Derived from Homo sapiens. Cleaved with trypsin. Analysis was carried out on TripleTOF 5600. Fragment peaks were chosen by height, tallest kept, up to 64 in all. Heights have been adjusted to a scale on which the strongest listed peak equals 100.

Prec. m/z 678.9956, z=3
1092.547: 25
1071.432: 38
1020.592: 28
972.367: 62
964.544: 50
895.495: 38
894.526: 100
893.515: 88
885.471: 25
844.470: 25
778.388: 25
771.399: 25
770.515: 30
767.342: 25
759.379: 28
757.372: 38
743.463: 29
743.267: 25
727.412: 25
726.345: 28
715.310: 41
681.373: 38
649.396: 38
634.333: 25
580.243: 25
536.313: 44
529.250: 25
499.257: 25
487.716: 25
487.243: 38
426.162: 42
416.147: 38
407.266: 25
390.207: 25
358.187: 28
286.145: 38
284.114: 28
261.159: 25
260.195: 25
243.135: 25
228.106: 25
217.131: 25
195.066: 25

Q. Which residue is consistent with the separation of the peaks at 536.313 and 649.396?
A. A gap of 113.083 fits leucine or isoleucine (L/I), residue mass 113.084.

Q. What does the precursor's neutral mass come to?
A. (m/z − 1.00728) × 3 = 2033.965 Da.

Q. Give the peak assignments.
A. 260.20 y2; 407.27 y3; 426.16 b3; 536.31 y4; 649.40 y5; 893.52 y7; 894.53 y7 13C; 964.54 y8; 972.37 b8; 1071.43 b9

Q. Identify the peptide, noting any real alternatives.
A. YFDMWGGDVAPFIEFLK (near certain)